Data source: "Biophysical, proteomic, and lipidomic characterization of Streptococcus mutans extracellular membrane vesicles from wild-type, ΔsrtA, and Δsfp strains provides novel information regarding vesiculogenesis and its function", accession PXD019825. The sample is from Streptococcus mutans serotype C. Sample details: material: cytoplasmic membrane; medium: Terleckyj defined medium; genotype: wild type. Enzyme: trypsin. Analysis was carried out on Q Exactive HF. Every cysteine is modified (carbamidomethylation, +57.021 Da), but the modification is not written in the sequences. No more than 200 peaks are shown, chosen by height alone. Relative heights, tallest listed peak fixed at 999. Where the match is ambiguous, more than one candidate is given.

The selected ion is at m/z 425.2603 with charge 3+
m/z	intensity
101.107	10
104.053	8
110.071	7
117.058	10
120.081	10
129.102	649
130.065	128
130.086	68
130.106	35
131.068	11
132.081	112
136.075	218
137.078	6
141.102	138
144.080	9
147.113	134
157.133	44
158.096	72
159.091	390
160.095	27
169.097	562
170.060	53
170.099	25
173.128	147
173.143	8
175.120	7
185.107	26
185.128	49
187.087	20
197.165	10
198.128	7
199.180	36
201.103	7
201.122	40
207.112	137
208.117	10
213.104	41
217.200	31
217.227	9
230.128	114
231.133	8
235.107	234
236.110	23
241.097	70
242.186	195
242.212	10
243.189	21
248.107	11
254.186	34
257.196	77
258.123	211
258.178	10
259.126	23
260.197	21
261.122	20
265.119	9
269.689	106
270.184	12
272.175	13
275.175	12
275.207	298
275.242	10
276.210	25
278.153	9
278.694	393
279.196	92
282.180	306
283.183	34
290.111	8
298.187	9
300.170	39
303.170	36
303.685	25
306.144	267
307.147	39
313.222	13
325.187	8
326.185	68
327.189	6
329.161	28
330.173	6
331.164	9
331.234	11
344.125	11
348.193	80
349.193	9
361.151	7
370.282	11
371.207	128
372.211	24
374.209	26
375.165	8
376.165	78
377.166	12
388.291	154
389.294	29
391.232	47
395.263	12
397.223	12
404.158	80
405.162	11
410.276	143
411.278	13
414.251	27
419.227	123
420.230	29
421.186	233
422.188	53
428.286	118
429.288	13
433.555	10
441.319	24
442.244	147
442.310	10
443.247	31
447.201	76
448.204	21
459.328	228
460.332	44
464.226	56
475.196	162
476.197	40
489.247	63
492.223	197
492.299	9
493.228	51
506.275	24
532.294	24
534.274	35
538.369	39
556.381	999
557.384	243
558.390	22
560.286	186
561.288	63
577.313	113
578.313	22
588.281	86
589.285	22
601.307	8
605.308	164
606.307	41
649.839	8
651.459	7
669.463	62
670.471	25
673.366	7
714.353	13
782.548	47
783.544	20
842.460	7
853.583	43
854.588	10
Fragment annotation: {"147.113": "y1", "275.207": "y2", "388.291": "y3", "459.328": "y4", "556.381": "y5", "278.694": "y5^2+", "669.463": "y6", "782.548": "y7", "853.583": "y8", "258.123": "b2", "421.186": "b3", "492.223": "b4", "605.308": "b5", "129.102": "y1-18", "130.086": "y1-17", "257.196": "y2-18", "258.178": "y2-17", "370.282": "y3-18", "441.319": "y4-18", "270.184": "y5-17^2+", "230.128": "a2", "464.226": "a4", "577.313": "a5", "141.102": "int(PA-28)", "157.133": "int(AL-28)", "169.097": "int(PA)", "185.128": "int(AL)", "207.112": "int(AY-28)", "235.107": "int(AY)", "242.186": "int(IK)", "282.180": "int(IPA)", "306.144": "int(AYA)", "313.222": "int(AIK)", "348.193": "int(YAL)", "395.263": "int(ALIP)", "410.276": "int(PAIK)", "419.227": "int(AYAL)", "101.107": "imm(K)", "136.075": "imm(Y)", "159.091": "imm(W)", "130.106": "y1-18 isotope", "137.078": "imm(Y) isotope", "160.095": "imm(W) isotope", "170.099": "int(PA) isotope", "208.117": "int(AY-28) isotope", "231.133": "a2 isotope", "236.110": "int(AY) isotope", "243.189": "int(IK) isotope", "259.126": "b2 isotope", "276.210": "y2 isotope", "279.196": "y5^2+ isotope", "283.183": "int(IPA) isotope", "307.147": "int(AYA) isotope", "349.193": "int(YAL) isotope", "389.294": "y3 isotope", "411.278": "int(PAIK) isotope", "420.230": "int(AYAL) isotope", "422.188": "b3 isotope", "460.332": "y4 isotope", "493.228": "b4 isotope", "557.384": "y5 isotope", "558.390": "y5 2nd isotope", "578.313": "a5 isotope", "606.307": "b5 isotope", "670.471": "y6 isotope", "854.588": "y8 isotope"}
ID: WAYALIPAIKK, probability 99%
Calculated monoisotopic mass: 1272.7594 Da
Precursor mass error: -0.3 ppm
Matched intensity: 72%
Backbone bonds with an ion: 9 of 10
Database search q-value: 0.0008
Measured neutral mass: 1272.759 Da
Cleavage: one end was not made by the enzyme